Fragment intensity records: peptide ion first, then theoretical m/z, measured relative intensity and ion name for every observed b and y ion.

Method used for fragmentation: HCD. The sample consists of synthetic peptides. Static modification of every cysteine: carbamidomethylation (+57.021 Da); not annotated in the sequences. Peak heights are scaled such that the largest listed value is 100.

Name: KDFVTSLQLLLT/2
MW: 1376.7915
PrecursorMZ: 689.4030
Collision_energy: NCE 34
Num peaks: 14
120.066 15 y1
233.150 53 y2
244.129 14 b2
391.198 6 b3
396.219 14 b7++
460.248 18 b8++
490.266 20 b4
516.790 15 b9++
591.314 10 b5
678.346 23 b6
791.430 36 b7
919.488 100 b8
1032.572 98 b9
1145.656 59 b10

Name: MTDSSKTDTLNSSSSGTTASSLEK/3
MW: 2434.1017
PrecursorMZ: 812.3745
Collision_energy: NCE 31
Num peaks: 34
147.113 16 y1
233.095 56 b2
276.155 16 y2
348.122 19 b3
389.239 17 y3
435.154 9 b4
476.271 29 y4
484.205 6 b9++
522.186 6 b5
540.747 4 b10++
563.304 51 y5
597.769 19 b11++
634.341 45 y6
641.285 18 b12++
650.281 11 b6
735.388 56 y7
751.329 10 b7
836.436 39 y8
866.356 18 b8
893.457 100 y9
967.404 37 b9
980.490 86 y10
1067.521 87 y11
1080.484 43 b22++
1080.488 43 b10
1102.014 8 y22++
1152.538 9 y23++
1154.554 43 y12
1194.531 16 b11
1241.586 26 y13
1281.563 4 b12
1355.629 10 y14
1368.595 3 b13
1468.713 3 y15

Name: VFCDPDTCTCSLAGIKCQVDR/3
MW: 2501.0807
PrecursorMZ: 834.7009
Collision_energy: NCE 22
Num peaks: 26
175.119 7 y1
247.144 64 b2
290.146 1 y2
403.203 1 y6++
407.175 42 b3
488.256 3 y8++
517.273 1 y4
522.202 47 b4
523.774 3 y9++
619.254 1 b5
623.832 1 y11++
677.304 4 y5
703.848 2 y12++
734.281 2 b6
754.371 4 y13++
805.398 5 y6
834.387 9 y14++
884.911 9 y15++
942.424 7 y16++
975.504 3 y8
990.950 100 y17++
1046.541 3 y9
1048.464 40 y18++
1128.479 41 y19++
1159.625 1 y10
1202.013 2 y20++

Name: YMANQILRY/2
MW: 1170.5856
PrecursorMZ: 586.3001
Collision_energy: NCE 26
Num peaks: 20
182.081 3 y1
295.111 28 b2
338.182 15 y2
346.708 1 y5++
366.148 8 b3
403.730 1 y6++
439.248 2 y7++
451.266 16 y3
480.191 3 b4
495.763 7 b8++
504.768 5 y8++
564.350 15 y4
608.250 3 b5
692.409 12 y5
721.334 2 b6
806.452 27 y6
834.418 1 b7
877.489 100 y7
990.519 1 b8
1008.530 13 y8

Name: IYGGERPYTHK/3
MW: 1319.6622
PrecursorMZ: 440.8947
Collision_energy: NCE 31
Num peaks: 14
147.113 22 y1
277.155 8 b2
284.172 16 y2
385.219 4 y3
401.222 2 y6++
465.743 1 y7++
494.254 5 y8++
522.765 100 y9++
604.296 89 y10++
645.336 7 y5
676.341 1 b6
801.437 2 y6
987.501 2 y8
1044.522 4 y9

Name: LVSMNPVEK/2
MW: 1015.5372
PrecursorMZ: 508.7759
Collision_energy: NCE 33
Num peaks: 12
147.113 6 y1
213.160 24 b2
276.155 6 y2
300.192 3 b3
375.224 1 y3
402.700 1 y7++
452.234 1 y8++
472.277 34 y4
586.320 13 y5
717.360 7 y6
804.392 100 y7
903.460 14 y8

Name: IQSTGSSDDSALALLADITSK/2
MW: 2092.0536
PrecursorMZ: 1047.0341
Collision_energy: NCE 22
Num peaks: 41
147.113 4 y1
234.145 11 y2
242.150 55 b2
329.182 24 b3
335.193 31 y3
430.230 8 b4
448.277 17 y4
487.251 5 b5
563.304 35 y5
574.283 9 b6
634.341 63 y6
661.315 4 b7
747.425 66 y7
776.342 9 b8
832.423 3 y17++
860.509 42 y8
882.947 10 y18++
891.369 11 b9
926.463 100 y19++
931.546 44 y9
978.401 5 b10
990.492 21 y20++
1044.630 26 y10
1049.438 14 b11
1115.667 11 y11
1162.522 17 b12
1202.699 13 y12
1233.559 19 b13
1317.726 11 y13
1346.643 24 b14
1432.753 12 y14
1459.728 17 b15
1519.785 19 y15
1530.765 10 b16
1606.817 11 y16
1645.792 5 b17
1663.839 19 y17
1758.876 5 b18
1764.886 11 y18
1851.918 26 y19
1859.923 2 b19

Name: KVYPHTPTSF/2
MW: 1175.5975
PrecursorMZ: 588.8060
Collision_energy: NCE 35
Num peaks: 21
166.086 80 y1
228.171 20 b2
253.118 76 y2
313.176 15 b5++
354.166 16 y3
363.700 18 b6++
391.234 40 b3
412.227 4 b7++
451.219 100 y4
462.751 9 b8++
506.267 7 b9++
552.266 38 y5
625.346 19 b5
689.325 26 y6
726.393 30 b6
786.378 35 y7
823.446 1 b7
924.494 7 b8
949.441 22 y8
1011.526 6 b9
1048.510 7 y9

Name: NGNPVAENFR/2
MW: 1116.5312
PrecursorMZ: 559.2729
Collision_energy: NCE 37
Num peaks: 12
172.072 22 b2
175.119 22 y1
286.115 15 b3
322.187 5 y2
416.719 8 y7++
436.230 13 y3
565.273 14 y4
636.310 58 y5
735.378 21 y6
832.431 100 y7
946.474 2 y8
1003.496 1 y9